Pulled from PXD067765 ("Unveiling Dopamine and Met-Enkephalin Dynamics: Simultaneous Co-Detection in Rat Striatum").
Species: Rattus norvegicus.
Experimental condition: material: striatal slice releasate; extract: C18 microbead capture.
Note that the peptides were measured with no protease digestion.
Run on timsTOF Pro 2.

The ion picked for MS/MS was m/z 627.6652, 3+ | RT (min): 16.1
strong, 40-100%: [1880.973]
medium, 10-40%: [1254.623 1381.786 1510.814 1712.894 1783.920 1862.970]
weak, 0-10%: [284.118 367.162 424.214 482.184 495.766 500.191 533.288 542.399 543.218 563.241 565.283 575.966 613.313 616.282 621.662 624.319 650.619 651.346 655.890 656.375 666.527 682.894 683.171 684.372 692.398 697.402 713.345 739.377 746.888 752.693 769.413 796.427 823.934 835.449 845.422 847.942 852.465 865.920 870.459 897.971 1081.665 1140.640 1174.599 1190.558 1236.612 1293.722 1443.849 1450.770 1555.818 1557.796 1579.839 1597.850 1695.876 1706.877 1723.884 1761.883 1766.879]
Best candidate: PADSEAGLLEAARATPRR [0.90]
Monoisotopic mass: 1879.9864 Da
Error: -6.7 ppm
Intensity explained: 63%
Backbone bonds with an ion: 8 of 17
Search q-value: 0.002
Source protein: Inactive phospholipase C-like protein 1 (Plcl1, Q62688)
Neutral mass: 1879.974 Da
Order not shown by the fragments: G7-L8, L9-R17
Explained peaks: [(284.118, "b3"), (482.184, "b5-H2O"), (500.191, "b5"), (533.288, "y15 3+"), (621.662, "parent-H2O 3+"), (655.890, "y12 2+"), (682.894, "y13-NH3 2+"), (746.888, "y14-H2O 2+"), (845.422, "b17-NH3 2+"), (847.942, "y16-H2O 2+"), (1140.640, "y10"), (1293.722, "y12-NH3"), (1381.786, "y13"), (1510.814, "y14"), (1579.839, "y15-H2O"), (1597.850, "y15"), (1695.876, "y16-NH3"), (1706.877, "b17"), (1712.894, "y16"), (1766.879, "y17-NH3"), (1783.920, "y17"), (1880.973, "parent")]